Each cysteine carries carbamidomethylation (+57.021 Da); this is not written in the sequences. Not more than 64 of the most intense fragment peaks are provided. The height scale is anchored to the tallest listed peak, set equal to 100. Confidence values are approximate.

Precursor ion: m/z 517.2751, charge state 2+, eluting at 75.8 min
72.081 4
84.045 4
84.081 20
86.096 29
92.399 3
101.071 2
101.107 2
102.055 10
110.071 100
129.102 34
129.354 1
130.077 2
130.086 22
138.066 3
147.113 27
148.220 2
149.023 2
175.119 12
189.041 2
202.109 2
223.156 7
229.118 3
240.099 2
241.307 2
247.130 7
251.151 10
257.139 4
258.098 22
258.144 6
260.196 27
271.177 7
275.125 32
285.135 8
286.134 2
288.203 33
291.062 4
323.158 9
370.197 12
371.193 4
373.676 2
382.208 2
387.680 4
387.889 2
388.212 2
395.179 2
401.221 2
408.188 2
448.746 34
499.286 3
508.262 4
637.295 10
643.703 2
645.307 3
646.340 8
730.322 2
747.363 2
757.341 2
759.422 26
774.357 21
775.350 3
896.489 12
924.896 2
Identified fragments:
ion	m/z
Imm-E-H2O	84.045
Imm-K-NH3	84.081
Imm-L/I	86.096
Imm-Q	101.071
Imm-K	101.107
Imm-E	102.055
Imm-H	110.071
y1-H2O	129.102
y1-NH3	130.086
y1	147.113
internal HL-CO	223.156
a2	247.130
internal HL	251.151
y2	260.196
b2	275.125
b5++	323.158
b3-H2O	370.197
internal LEQ	371.193
b6++	387.680
b3	388.212
y7++	448.746
y4-H2O	499.286
b5	645.307
y5	646.340
y6	759.422
b6	774.357
y7	896.489
Candidate: HHLEQELK, probability 0.99
PTMs: none; Molecular formula: C45H72N14O14; Bonds covered: 6 of 7; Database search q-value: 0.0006; Order taken from the database: E4-Q5

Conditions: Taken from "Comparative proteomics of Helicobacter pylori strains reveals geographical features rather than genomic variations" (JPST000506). Sample conditions: organism: Helicobacter pylori. Peptides were generated by digestion with trypsin.